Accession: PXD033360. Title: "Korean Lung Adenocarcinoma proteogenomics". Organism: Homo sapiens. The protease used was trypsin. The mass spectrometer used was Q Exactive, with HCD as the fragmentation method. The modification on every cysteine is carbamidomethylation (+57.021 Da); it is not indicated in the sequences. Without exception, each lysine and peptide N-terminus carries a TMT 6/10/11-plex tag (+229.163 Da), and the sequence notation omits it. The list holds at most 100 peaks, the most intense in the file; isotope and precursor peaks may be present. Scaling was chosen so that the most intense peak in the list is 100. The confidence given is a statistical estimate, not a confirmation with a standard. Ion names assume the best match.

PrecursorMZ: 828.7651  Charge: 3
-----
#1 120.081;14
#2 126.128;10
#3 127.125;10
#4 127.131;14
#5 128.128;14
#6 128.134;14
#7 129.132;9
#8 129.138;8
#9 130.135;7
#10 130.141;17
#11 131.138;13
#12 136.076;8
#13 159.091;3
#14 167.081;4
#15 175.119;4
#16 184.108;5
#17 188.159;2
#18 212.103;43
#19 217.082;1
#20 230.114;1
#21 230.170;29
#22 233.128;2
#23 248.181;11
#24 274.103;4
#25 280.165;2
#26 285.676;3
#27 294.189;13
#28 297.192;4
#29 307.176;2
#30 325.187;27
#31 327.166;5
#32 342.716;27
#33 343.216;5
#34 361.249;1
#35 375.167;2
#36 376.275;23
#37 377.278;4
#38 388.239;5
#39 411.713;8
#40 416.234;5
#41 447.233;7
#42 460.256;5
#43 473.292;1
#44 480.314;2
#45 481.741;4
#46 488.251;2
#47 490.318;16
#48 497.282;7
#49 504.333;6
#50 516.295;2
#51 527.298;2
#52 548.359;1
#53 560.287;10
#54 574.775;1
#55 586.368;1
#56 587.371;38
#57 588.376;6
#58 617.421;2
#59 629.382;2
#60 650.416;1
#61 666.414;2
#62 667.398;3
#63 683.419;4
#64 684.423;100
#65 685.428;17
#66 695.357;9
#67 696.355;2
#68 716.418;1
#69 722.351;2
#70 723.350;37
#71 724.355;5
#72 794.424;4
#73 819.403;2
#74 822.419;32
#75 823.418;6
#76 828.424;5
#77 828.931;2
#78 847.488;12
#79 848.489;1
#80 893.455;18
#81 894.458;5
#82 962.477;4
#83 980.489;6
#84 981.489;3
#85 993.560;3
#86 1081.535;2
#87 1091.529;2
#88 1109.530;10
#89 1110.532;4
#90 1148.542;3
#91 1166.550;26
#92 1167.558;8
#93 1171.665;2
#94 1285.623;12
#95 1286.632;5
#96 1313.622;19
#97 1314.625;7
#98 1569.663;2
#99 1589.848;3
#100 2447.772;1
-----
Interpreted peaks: 376.275 is y1 +K, 490.318 is y2 +N, 587.371 is y3 +P, 294.189 is y3++, 684.423 is y4 +P, 342.716 is y4++, 847.488 is y5 +Y, 1171.665 is y8 +PNL, 416.234 is b2 +GE, 560.287 is b4 +SG, 723.350 is b5 +Y, 822.419 is b6 +V, 893.455 is b7 +A, 980.489 is b8 +S, 1109.530 is b9 +E, 1166.550 is b10 +G, 1313.622 is b11 +F, 473.292 is y2-NH3, 285.676 is y3-NH3++, 666.414 is y4-H2O, 667.398 is y4-NH3, 962.477 is b8-H2O, 1091.529 is b9-H2O, 1148.542 is b10-H2O, 388.239 is a2, 695.357 is a5, 794.424 is a6, 1081.535 is a9, 1285.623 is a11, 184.108 is int PN-CO, 212.103 is int PN, 217.082 is int ES, 274.103 is int ESG, 325.187 is int PNL, 488.251 is int PNLY, 120.081 is imm. F, 136.076 is imm. Y, 230.170 is intact tag, 126.128 is reporter ion, 127.125 is reporter ion, 127.131 is reporter ion, 128.128 is reporter ion, 128.134 is reporter ion, 129.132 is reporter ion, 129.138 is reporter ion, 130.135 is reporter ion, 130.141 is reporter ion, 131.138 is reporter ion, 343.216 is y4++ 13C, 377.278 is y1 13C, 588.376 is y3 13C, 685.428 is y4 13C, 696.355 is a5 13C, 724.355 is b5 13C, 823.418 is b6 13C, 848.489 is y5 13C, 894.458 is b7 13C, 981.489 is b8 13C, 1110.532 is b9 13C, 1167.558 is b10 13C, 1286.632 is a11 13C, 1314.625 is b11 13C
Proposed sequence: GESGYVASEGFPNLYPPNK [0.99]
Elemental formula: C108[13C]8H172N24[15N]2O34
Error: -0.1 ppm
Intensity explained: 87%
Bonds covered: 14 of 18
Source protein: Procollagen C-endopeptidase enhancer 1 (PCOLCE, Q15113)
Order taken from the database: G1-E2, S3-G4, P12-L14